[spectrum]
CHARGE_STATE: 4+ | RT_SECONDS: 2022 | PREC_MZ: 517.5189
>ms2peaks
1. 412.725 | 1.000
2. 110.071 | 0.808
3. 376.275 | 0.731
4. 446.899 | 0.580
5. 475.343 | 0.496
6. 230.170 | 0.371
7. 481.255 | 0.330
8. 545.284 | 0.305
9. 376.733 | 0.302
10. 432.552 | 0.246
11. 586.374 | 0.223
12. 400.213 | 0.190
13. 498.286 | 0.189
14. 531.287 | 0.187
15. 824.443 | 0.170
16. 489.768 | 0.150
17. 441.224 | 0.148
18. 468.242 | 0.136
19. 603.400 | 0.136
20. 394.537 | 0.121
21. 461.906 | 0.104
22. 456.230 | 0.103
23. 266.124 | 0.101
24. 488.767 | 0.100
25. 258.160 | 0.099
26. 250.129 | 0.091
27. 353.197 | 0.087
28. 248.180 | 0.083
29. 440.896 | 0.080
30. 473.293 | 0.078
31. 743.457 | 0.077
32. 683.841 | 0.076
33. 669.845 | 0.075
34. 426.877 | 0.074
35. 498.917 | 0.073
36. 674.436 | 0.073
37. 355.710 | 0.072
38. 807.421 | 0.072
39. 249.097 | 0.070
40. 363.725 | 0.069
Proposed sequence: [TMT6plex]-ERPPDHQHS[Phospho]AQVK[TMT6plex]
Certainty: 0.99
Modifications: a TMT 6/10/11-plex tag on the N-terminus, phosphorylation on S9 and a TMT 6/10/11-plex tag on K13; Calculated monoisotopic mass: 2066.0464 Da; Precursor error: +0.0 ppm; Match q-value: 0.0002; Protein match: Extended synaptotagmin-2 (ESYT2, A0FGR8); Stretches of unproven order: E1-R2, P3-D5, H8-S9
Fragment assignments: 412.725 is b5++, 110.071 is immonium H, 376.275 is y1, 475.343 is y2, 230.170 is cleaved tag, 481.255 is b6++, 545.284 is b7++, 586.374 is y3-NH3, 498.286 is b2-NH3, 824.443 is b5, 603.400 is y3, 266.124 is HQ internal, 258.160 is b2++, 743.457 is y5-H3PO4, 683.841 is b10-H3PO4++, 674.436 is y4, 807.421 is b5-NH3

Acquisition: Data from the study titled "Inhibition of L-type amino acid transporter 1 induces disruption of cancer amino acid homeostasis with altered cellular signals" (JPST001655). Material from Homo sapiens was analysed. Sample details: material: biliary tract cancer cells; strain: KKU-100; time: 15 min; extract: Fe(III)-IMAC phosphopeptide enrichment. Proteins were proteolysed with trypsin. The instrument in this experiment was Q Exactive.